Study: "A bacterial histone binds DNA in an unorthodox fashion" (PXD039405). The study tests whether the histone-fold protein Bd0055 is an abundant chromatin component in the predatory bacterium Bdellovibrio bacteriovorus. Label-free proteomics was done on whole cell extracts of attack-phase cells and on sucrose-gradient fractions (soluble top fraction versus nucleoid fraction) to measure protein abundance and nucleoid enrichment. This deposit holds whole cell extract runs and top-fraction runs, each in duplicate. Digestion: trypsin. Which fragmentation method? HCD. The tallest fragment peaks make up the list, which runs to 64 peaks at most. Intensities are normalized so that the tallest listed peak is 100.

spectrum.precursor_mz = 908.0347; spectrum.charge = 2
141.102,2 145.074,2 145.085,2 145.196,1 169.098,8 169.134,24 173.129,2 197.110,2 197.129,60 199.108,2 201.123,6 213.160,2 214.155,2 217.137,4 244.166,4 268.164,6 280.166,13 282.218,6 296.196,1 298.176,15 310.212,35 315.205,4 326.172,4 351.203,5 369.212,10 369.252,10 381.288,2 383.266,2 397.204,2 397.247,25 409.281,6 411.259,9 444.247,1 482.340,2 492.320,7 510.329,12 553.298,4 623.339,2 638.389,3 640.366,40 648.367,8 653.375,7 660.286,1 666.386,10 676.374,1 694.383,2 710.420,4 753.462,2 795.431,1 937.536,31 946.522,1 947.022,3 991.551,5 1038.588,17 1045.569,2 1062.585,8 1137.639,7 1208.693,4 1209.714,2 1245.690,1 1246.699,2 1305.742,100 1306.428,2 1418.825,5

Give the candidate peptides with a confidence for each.
VTPVIPAVTPSIPVEAPK
Confidence: 0.99

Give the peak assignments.
141.10 [int. PA-CO], 169.10 [int. PA], 169.13 [int. PV-CO], 173.13 [a2], 197.13 [int. PV], 199.11 [int. TP], 201.12 [b2], 213.16 [int. VI], 244.17 [y2], 268.16 [int. PAV], 280.17 [b3-H2O], 298.18 [b3], 310.21 [int. PVI], 315.21 [y3], 326.17 [int. PVE], 369.21 [int. PAVT], 369.25 [a4], 397.25 [b4], 411.26 [int. TPVI], 444.25 [y4], 492.32 [b5-H2O], 510.33 [b5], 553.30 [int. PAVTPS], 623.34 [y6-NH3], 640.37 [y6], 653.38 [y13 2+], 753.46 [y7], 937.54 [y9], 1038.59 [y10], 1137.64 [y11], 1208.69 [y12], 1305.74 [y13], 1418.83 [y14]

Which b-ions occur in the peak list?
b2, b3, b4 and b5.

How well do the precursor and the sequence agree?
Using the theoretical m/z of 908.0349, one obtains an error of -0.3 ppm.